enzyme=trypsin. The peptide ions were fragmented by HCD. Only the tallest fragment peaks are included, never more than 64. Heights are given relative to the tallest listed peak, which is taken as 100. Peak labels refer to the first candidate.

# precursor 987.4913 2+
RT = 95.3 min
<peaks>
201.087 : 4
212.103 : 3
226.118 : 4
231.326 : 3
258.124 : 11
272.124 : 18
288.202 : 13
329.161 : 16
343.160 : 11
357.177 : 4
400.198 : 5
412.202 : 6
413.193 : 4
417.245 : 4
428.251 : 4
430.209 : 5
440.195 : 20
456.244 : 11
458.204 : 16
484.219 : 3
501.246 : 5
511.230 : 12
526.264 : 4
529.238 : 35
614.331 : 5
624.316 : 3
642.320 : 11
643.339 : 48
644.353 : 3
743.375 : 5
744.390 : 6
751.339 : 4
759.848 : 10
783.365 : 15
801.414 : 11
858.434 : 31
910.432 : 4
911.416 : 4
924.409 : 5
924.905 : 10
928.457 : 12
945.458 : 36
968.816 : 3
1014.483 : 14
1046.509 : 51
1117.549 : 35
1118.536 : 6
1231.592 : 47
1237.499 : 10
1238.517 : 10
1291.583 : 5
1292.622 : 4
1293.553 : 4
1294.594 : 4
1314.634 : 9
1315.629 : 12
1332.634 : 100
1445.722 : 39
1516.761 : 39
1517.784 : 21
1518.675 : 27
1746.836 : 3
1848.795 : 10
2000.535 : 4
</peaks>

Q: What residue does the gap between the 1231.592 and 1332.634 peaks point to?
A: The difference is 101.042, which corresponds to threonine (T), residue mass 101.048.

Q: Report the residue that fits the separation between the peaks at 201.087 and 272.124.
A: The step is 71.037; alanine (A) has residue mass 71.037 and matches it.

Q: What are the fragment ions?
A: 288.202 is y2; 417.245 is y3; 643.339 is y5; 744.390 is y6; 801.414 is y7; 858.434 is y8; 945.458 is y9; 1046.509 is y10; 1117.549 is y11; 1231.592 is y12; 1332.634 is y13; 1445.722 is y14; 1516.761 is y15; 201.087 is b2; 272.124 is b3; 458.204 is b4; 529.238 is b5; 642.320 is b6; 743.375 is b7; 928.457 is b9; 1314.634 is y13-H2O; 1315.629 is y13-NH3; 440.195 is b4-H2O; 511.230 is b5-H2O; 624.316 is b6-H2O; 910.432 is b9-H2O; 911.416 is b9-NH3; 430.209 is a4; 501.246 is a5; 614.331 is a6; 258.124 is internal AW; 329.161 is internal AAW; 400.198 is internal AAWA

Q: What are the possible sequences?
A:
1. EAAWAITNATSGGTPEQ(+0.98)IR (confident, 99%)

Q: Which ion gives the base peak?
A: Ion y13 is the peak at m/z 1332.634: the last 13 residues (TNATSGGTPEQIR), charge 1+.

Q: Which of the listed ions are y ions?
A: y2, y3, y5, y6, y7, y8, y9, y10, y11, y12, y13, y14 and y15.

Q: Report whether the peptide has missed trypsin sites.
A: Zero.

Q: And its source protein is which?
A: Importin subunit alpha-6 (KPNA5, O15131), residues 400 to 418; the same sequence is also encoded elsewhere (other genes: 1).